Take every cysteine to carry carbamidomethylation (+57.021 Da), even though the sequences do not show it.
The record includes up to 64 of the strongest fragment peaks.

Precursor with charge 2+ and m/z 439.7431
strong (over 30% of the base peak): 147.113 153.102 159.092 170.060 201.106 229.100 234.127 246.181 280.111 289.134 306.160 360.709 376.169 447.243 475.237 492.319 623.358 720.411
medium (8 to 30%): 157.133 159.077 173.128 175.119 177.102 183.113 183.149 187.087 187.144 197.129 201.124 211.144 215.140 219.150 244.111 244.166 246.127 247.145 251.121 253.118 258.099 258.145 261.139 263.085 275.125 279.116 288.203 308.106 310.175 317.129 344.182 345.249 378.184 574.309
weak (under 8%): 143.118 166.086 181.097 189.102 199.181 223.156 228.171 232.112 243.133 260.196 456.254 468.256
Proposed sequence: GTPMFVVK, 99%
Calculated monoisotopic mass: 877.4732 Da; Matched intensity: 34%; Source protein: Elongation factor 2 (EEF2, A0A3Q2IB08); Residues: 778-785; Species: Equus caballus; Observed mass: 877.472 Da; Termini: one end was not made by the enzyme
Peaks accounted for: 147.113 y1, 159.077 b2, 228.171 y2-H2O, 246.181 y2, 345.249 y3, 360.709 y6++, 376.169 PMF internal, 378.184 MFV internal, 475.237 PMFV internal, 492.319 y4, 574.309 PMFVV internal, 623.358 y5, 720.411 y6

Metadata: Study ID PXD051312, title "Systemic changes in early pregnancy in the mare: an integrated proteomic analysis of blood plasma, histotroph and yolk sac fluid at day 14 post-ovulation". In terms of species, the sample is from Equus caballus. Peptides were produced with trypsin as the protease. Method used for fragmentation: HCD.